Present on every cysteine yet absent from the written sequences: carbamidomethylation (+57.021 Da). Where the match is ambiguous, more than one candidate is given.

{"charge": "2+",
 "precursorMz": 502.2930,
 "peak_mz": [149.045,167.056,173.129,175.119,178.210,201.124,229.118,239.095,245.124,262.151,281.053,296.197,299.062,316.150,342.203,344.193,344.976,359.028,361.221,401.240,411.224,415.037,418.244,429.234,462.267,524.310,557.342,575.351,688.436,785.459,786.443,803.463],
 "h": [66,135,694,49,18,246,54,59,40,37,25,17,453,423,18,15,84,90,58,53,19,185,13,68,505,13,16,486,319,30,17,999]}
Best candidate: SLDLITVSR
Est. probability: 0.99
Runners-up: none in contention
Monoisotopic mass: 1002.5710 Da
Error: +0.5 ppm
Bond coverage: 7 of 8
Residues whose order the peaks leave open: S1-L2
Ion assignments: 173.129 is a2; 175.119 is y1; 201.124 is b2; 229.118 is internal LD; 245.124 is y2-NH3; 262.151 is y2; 316.150 is b3; 342.203 is internal LDL; 344.193 is y3-NH3; 361.221 is y3; 401.240 is a4; 411.224 is b4-H2O; 429.234 is b4; 462.267 is y4; 524.310 is b5-H2O; 557.342 is y5-H2O; 575.351 is y5; 688.436 is y6; 785.459 is y7-H2O; 786.443 is y7-NH3; 803.463 is y7

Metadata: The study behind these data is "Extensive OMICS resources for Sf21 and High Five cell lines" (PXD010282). Species listed for the study: Spodoptera frugiperda and Trichoplusia ni. Protease for the digest: trypsin. Fragment m/z values are singly charged equivalents where a charge could be assigned, and as recorded otherwise.